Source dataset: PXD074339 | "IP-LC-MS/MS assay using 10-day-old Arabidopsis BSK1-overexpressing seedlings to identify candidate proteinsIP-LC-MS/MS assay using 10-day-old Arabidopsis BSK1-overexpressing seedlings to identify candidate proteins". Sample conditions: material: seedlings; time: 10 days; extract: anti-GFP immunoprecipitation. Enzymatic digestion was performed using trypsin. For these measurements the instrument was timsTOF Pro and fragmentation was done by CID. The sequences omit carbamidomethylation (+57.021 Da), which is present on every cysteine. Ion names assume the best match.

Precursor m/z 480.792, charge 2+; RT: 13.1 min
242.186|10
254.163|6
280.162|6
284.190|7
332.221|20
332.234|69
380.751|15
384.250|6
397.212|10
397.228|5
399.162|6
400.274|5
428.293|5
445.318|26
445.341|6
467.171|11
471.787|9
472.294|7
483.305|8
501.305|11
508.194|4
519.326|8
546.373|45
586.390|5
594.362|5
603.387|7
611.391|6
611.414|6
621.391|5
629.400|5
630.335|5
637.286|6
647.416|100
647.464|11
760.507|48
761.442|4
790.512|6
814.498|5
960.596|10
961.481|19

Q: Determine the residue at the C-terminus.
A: Lysine, i.e. K.

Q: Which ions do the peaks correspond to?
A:
y3 +KGK: 332.234
y4 +I: 445.318
y5 +T: 546.373
y6 +T: 647.416
y7 +I: 760.507
y7++: 380.751
y4-NH3: 428.293
y6-H2O: 629.400
y8-NH3: 814.498
b4-H2O: 397.212
p-H2O++: 471.787

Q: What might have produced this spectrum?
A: EAITTIKGK
P(correct): 0.95

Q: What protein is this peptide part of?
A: Large ribosomal subunit protein uL1y (RPL10AB, P59230), residues 11 to 19.

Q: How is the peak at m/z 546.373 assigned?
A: m/z 546.373 is due to y5, that is, the last 5 residues (TIKGK), charge 1+.